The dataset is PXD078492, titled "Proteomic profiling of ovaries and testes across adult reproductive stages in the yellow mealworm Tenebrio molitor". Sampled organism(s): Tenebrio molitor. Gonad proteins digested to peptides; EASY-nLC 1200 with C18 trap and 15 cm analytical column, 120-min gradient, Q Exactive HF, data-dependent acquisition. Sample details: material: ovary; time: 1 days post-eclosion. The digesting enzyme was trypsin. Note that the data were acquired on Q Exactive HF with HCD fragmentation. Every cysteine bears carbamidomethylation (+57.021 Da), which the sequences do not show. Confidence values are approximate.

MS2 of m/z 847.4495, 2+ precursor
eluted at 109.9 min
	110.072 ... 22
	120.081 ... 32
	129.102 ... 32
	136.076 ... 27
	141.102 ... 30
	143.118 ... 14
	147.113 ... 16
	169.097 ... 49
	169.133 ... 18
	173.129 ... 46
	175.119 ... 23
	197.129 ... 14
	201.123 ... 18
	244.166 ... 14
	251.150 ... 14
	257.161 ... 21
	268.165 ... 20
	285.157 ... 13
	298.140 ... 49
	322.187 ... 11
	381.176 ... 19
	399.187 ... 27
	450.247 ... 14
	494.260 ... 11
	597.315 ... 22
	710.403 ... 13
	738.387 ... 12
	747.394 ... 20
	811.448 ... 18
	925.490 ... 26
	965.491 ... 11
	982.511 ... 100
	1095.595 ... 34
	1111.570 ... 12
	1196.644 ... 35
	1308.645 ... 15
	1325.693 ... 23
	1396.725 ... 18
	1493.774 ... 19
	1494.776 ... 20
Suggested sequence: TVPAETLGNTLFQFR (prob. 99%)
Modifications: none
Share of listed intensity explained: 77%
Cleavages seen: 13 of 14
Residues the ladder does not order: T1-V2
Peaks accounted for: imm F at 120.081, int(PA-CO) at 141.102, int(PA) at 169.097, int(VP-CO) at 169.133, a2 at 173.129, y1 at 175.119, int(VP) at 197.129, b2 at 201.123, int(VPA) at 268.165, int(LGN) at 285.157, int(PAE) at 298.140, y2 at 322.187, int(PAET) at 399.187, y3 at 450.247, y4 at 597.315, y5 at 710.403, y13-H2O^2 at 738.387, y13^2 at 747.394, y6 at 811.448, y7 at 925.490, y8-NH3 at 965.491, y8 at 982.511, y9 at 1095.595, y10 at 1196.644, y11 at 1325.693, y12 at 1396.725, y13 at 1493.774, y13+i at 1494.776